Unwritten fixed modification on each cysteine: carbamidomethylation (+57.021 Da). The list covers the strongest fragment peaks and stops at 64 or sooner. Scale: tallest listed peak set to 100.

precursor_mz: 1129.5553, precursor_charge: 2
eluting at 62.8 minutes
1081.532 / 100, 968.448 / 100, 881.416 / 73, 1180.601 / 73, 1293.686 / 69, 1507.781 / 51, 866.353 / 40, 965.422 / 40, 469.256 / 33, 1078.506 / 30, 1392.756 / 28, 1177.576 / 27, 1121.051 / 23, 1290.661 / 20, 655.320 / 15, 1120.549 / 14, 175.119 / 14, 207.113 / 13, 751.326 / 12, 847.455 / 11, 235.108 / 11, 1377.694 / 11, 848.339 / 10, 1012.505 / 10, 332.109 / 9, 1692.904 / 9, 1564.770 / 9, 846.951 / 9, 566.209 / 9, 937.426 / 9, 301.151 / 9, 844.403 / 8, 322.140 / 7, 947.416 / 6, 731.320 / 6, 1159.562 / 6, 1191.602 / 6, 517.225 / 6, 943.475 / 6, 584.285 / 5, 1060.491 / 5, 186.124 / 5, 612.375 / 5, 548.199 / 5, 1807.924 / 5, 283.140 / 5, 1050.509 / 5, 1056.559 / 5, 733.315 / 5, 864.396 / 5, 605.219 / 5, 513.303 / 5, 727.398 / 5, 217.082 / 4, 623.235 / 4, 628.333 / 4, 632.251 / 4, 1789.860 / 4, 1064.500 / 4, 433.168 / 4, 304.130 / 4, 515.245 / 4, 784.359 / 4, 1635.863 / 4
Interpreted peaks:
175.119,y1
469.256,y3
584.285,y4
655.320,y5
784.359,y6
881.416,y7
968.448,y8
1081.532,y9
1180.601,y10
1293.686,y11
1392.756,y12
1507.781,y13
1635.863,y14
1692.904,y15
846.951,y15++
1807.924,y16
1012.505,y18++
235.108,b2
322.140,b3
566.209,b5
623.235,b6
751.326,b7
866.353,b8
965.422,b9
1078.506,b10
1177.576,b11
1290.661,b12
1377.694,b13
1789.860,b17
864.396,y7-NH3
1064.500,y9-NH3
304.130,b3-H2O
433.168,b4-H2O
548.199,b5-H2O
605.219,b6-H2O
733.315,b7-H2O
848.339,b8-H2O
947.416,b9-H2O
1060.491,b10-H2O
1159.562,b11-H2O
207.113,a2
937.426,a9
1050.509,a10
1120.549,prec-H2O++
186.124,int(GK)
217.082,int(SE)
301.151,int(DGK)
332.109,int(SED)
847.455,y15++ iso1
1121.051,prec-H2O++ iso1
Call: SFSEDGKDVLVLSPEADFFR (0.99)
Modifications: none
Monoisotopic mass: 2257.0903 Da
Matched intensity: 93%
Backbone bonds with an ion: 17 of 19
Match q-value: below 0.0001
Taxon: Photorhabdus laumondii
Measured neutral mass: 2257.096 Da
Residues whose order the peaks leave open: S1-F2

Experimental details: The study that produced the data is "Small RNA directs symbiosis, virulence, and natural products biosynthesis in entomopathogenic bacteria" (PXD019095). The biological material was derived from Photorhabdus laumondii. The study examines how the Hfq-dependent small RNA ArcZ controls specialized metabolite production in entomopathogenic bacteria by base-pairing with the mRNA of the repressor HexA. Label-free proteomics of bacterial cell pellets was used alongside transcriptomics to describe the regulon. Digestion enzyme: trypsin. MS used: Q Exactive.